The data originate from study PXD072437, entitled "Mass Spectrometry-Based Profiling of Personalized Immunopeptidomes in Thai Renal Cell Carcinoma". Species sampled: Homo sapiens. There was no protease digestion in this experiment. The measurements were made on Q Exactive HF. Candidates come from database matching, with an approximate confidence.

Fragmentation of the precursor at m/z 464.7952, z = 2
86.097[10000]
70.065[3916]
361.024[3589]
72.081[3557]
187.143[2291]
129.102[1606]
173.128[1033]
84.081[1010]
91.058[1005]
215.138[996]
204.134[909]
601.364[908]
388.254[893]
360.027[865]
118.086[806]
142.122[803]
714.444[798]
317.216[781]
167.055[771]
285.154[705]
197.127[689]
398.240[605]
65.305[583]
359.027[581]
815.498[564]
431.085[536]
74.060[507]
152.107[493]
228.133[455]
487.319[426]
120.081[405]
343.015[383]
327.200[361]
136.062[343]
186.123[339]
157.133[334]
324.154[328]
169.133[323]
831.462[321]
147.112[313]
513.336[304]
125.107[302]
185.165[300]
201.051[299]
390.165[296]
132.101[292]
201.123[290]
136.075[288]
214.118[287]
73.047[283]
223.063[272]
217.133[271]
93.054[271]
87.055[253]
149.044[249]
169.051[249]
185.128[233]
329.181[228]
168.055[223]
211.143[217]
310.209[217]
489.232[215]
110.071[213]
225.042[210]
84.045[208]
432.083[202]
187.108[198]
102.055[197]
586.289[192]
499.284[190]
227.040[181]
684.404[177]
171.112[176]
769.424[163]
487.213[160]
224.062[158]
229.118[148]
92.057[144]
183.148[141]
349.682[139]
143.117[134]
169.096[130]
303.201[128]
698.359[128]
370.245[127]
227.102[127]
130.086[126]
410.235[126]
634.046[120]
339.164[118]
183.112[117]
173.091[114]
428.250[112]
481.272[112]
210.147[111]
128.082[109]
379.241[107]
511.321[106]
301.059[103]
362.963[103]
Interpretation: LTLNVALGK (secure, 99%)
Monoisotopic mass: 927.5753 Da
Explained intensity: 54%
Protein: 2-oxoglutarate and iron-dependent oxygenase domain-containing protein 2 (OGFOD2, Q6N063)
Order taken from the database: none
Marked peaks: imm L/I at 86.097, imm V at 72.081, a2 at 187.143, y1-H2O at 129.102, imm K-NH3 at 84.081, b2 at 215.138, y2 at 204.134, y6 at 601.364, y4 at 388.254, y7 at 714.444, y3 at 317.216, internal-NVA at 285.154, b2-H2O at 197.127, internal-LNVA at 398.240, y8 at 815.498, imm T at 74.060, internal-LN at 228.133, y5 at 487.319, internal-LNV at 327.200, y2-H2O at 186.123, internal-AL-CO at 157.133, y1 at 147.112, internal-NV at 214.118, imm N at 87.055, internal-AL at 185.128, internal-TLN at 329.181, b3-H2O at 310.209, y2-NH3 at 187.108, internal-VA at 171.112, internal-VA-CO at 143.117, y4-H2O at 370.245, y1-NH3 at 130.086, internal-TLNV at 428.250